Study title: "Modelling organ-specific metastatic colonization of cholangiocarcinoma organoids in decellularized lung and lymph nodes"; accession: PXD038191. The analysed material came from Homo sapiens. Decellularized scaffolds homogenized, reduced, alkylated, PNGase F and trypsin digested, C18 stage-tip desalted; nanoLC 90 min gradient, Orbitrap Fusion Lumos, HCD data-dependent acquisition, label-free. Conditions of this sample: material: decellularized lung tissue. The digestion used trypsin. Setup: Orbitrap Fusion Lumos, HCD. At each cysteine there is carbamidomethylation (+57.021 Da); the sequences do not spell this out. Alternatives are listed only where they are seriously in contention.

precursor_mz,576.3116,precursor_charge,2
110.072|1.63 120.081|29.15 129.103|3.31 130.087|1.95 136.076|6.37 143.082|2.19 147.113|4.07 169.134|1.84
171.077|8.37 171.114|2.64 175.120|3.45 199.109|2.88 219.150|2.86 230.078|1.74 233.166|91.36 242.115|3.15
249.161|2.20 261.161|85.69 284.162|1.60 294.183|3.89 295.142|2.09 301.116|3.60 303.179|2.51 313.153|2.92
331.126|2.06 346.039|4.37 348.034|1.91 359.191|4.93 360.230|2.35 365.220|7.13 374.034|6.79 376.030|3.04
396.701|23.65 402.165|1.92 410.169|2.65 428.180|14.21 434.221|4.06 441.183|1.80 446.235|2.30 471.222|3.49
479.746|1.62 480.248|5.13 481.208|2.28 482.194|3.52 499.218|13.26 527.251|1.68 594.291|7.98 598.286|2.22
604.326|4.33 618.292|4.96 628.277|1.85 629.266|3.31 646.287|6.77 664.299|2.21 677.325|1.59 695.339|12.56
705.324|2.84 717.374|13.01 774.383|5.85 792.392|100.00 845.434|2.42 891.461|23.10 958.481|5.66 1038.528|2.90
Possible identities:
- LFVPTNDAFK - near certain
Modified residues: none
Precursor mass error: +5.5 ppm
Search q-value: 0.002
Taxon: Homo sapiens
Neutral mass: 1150.609 Da
Residues the ladder does not order: none
Peak assignments: y1 = 147.113, y2 = 294.183, y3 = 365.220, y4 = 480.248, y5 = 594.291, y6 = 695.339, y7 = 792.392, y7++ = 396.701, y8 = 891.461, y8++ = 446.235, y9 = 1038.528, b2 = 261.161, b3 = 360.230, y1-H2O = 129.103, y1-NH3 = 130.087, y6-H2O = 677.325, y7-H2O = 774.383, a2 = 233.166, internal PT-CO = 171.114, internal PT = 199.109, internal ND = 230.078, internal PTN-H2O = 295.142, internal NDA = 301.116, internal PTN = 313.153, internal TND = 331.126, internal TNDA = 402.165, internal PTND = 428.180, internal PTNDA = 499.218, internal PTNDAF = 646.287, imm F = 120.081